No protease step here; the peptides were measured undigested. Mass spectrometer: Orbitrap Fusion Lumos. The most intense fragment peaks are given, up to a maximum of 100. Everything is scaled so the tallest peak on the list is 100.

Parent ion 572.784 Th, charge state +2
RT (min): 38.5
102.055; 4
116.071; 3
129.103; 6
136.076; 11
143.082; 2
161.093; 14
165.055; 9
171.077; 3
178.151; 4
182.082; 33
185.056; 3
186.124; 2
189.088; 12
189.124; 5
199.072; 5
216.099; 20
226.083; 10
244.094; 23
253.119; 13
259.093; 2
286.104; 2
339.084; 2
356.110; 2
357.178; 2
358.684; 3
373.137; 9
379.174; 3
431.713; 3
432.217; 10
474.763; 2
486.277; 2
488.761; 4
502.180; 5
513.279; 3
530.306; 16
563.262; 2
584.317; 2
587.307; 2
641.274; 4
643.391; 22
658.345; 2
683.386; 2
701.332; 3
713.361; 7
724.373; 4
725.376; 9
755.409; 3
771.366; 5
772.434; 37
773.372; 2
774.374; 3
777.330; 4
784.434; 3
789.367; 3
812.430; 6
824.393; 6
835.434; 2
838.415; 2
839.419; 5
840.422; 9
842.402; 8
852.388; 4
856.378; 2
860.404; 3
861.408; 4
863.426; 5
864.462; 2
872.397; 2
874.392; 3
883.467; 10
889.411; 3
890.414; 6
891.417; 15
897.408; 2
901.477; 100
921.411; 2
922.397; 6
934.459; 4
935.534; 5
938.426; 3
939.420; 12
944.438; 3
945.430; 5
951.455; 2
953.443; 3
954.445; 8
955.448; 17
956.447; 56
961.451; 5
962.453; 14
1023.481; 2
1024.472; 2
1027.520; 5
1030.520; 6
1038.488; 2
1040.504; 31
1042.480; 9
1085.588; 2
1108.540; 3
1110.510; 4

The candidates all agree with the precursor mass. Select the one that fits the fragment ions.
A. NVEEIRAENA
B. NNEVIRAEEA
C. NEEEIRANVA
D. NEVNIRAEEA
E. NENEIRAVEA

Best fit: C
Compare the matched b and y ions: 2 for A, 1 for B, 12 for C, 3 for D and 3 for E.

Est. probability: 0.99
Peak labels: [(102.055, "imm E"), (189.124, "y2"), (216.099, "a2"), (226.083, "b2-H2O"), (244.094, "b2"), (259.093, "EE internal"), (356.110, "b3-NH3"), (357.178, "y4-NH3"), (373.137, "b3"), (502.180, "b4"), (513.279, "y5-NH3"), (530.306, "y5"), (643.391, "y6"), (755.409, "y7-NH3"), (771.366, "b6"), (772.434, "y7"), (824.393, "b7-H2O"), (842.402, "b7"), (883.467, "y8-H2O"), (901.477, "y8"), (939.420, "b8-NH3"), (956.447, "b8"), (1030.520, "y9"), (1038.488, "b9-NH3")]